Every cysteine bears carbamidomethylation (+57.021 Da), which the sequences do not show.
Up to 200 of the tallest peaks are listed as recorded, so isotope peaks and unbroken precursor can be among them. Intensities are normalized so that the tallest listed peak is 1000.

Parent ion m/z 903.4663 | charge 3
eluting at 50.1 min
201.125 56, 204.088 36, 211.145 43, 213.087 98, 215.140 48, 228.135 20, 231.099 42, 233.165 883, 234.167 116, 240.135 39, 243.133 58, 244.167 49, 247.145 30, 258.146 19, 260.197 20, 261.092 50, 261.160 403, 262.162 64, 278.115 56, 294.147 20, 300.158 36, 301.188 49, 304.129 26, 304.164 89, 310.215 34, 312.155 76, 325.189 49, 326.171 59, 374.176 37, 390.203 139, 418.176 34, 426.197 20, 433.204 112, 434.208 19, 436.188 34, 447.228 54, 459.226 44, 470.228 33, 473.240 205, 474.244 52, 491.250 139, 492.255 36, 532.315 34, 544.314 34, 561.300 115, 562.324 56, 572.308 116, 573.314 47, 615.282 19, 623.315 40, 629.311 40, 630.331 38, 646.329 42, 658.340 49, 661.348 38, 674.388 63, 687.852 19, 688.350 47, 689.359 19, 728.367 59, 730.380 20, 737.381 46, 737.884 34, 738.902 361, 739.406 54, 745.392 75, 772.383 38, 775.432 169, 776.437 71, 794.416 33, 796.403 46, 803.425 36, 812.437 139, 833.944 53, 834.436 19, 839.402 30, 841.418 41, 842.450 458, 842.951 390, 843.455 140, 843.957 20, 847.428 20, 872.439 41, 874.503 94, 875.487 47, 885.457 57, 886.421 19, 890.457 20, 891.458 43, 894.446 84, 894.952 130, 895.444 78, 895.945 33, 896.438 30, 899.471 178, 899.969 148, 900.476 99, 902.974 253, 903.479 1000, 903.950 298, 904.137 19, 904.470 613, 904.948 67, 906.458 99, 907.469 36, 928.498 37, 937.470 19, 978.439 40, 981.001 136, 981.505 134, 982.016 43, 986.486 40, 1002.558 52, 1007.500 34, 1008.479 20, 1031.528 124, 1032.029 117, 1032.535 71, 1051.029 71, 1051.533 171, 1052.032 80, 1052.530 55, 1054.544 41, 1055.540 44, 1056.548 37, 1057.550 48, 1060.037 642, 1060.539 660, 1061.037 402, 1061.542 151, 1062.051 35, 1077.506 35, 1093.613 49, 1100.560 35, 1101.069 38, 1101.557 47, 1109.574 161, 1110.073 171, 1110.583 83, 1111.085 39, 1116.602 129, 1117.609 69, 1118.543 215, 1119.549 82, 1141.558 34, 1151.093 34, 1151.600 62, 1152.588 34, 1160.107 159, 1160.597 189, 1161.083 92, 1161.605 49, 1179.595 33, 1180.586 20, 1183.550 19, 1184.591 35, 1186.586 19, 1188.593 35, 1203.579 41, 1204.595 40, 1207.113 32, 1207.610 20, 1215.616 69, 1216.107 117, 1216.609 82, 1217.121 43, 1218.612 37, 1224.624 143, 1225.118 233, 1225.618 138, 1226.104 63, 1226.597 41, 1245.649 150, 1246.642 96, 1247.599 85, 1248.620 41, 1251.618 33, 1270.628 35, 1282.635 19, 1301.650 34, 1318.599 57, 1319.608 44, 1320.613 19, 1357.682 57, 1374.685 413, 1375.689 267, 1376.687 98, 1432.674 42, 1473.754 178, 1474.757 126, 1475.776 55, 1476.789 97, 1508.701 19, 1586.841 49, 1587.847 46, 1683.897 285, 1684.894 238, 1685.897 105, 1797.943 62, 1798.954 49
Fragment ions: 304.164 [y2 +ER], 433.204 [y3 +E], 561.300 [y4 +K], 674.388 [y5 +L], 775.432 [y6 +T], 874.503 [y7 +V], 1002.558 [y8 +Q], 1116.602 [y9 +N], 1245.649 [y10 +E], 1374.685 [y11 +E], 687.852 [y11 2+], 1473.754 [y12 +V], 737.381 [y12 2+], 1586.841 [y13 +L], 1683.897 [y14 +P], 842.450 [y14 2+], 1797.943 [y15 +N], 899.471 [y15 2+], 981.001 [y16 2+ +Y], 1031.528 [y17 2+ +T], 1060.037 [y18 2+ +G], 1109.574 [y19 2+ +V], 1160.107 [y20 2+ +T], 1224.624 [y21 2+ +E], 261.160 [b2 +FI], 390.203 [b3 +E], 491.250 [b4 +T], 833.944 [y14-NH3 2+], 1051.029 [y18-H2O 2+], 1051.533 [y18-NH3 2+], 1100.560 [y19-H2O 2+], 1151.093 [y20-H2O 2+], 1215.616 [y21-H2O 2+], 1216.107 [y21-NH3 2+], 473.240 [b4-H2O], 572.308 [b5-H2O], 730.380 [b7-H2O], 1218.612 [b11-NH3], 233.165 [a2], 201.125 [internal-TV], 211.145 [internal-PL], 213.087 [internal-ET-H2O], 215.140 [internal-TL], 228.135 [internal-QV], 231.099 [internal-ET], 240.135 [internal-KE-H2O], 243.133 [internal-IE], 258.146 [internal-KE], 278.115 [internal-YN], 310.215 [internal-PLV], 325.189 [internal-NPL], 234.167 [a2 M+1], 262.162 [b2 M+1], 434.208 [y3 M+1], 474.244 [b4-H2O M+1], 492.255 [b4 M+1], 573.314 [b5-H2O M+1], 737.884 [y12 2+ M+1], 776.437 [y6 M+1], 842.951 [y14 2+ M+1], 843.455 [y14 2+ M+2], 843.957 [y14 2+ M+3], 899.969 [y15 2+ M+1], 900.476 [y15 2+ M+2], 981.505 [y16 2+ M+1], 1032.029 [y17 2+ M+1], 1032.535 [y17 2+ M+2], 1052.032 [y18-NH3 2+ M+1], 1052.530 [y18-NH3 2+ M+2], 1060.539 [y18 2+ M+1], 1061.037 [y18 2+ M+2], 1061.542 [y18 2+ M+3], 1101.069 [y19-H2O 2+ M+1], 1110.073 [y19 2+ M+1], 1110.583 [y19 2+ M+2], 1111.085 [y19 2+ M+3], 1117.609 [y9 M+1], 1151.600 [y20-H2O 2+ M+1], 1216.609 [y21-NH3 2+ M+1], 1217.121 [y21-NH3 2+ M+2], 1225.118 [y21 2+ M+1], 1225.618 [y21 2+ M+2], 1246.642 [y10 M+1], 1375.689 [y11 M+1], 1376.687 [y11 M+2], 1474.757 [y12 M+1], 1587.847 [y13 M+1], 1684.894 [y14 M+1], 1685.897 [y14 M+2], 1798.954 [y15 M+1]
Rank 1: FIETVGTYNPLVEENQVTLKEER
Reliability: confident
Other possibilities: none in contention
Mass error: +2.4 ppm; Explained intensity: 62%; Stretches of unproven order: F1-I2, E22-R23
Probably mixed in: LFEGIEPDPSVETVM[+15.9949]K, charge 2, m/z 903.95; its peaks: 294.147 [y2], 447.228 [b4], 906.458 [y8], 1118.543 [y10], 1184.591 [b11]

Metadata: Proteolysis: trypsin.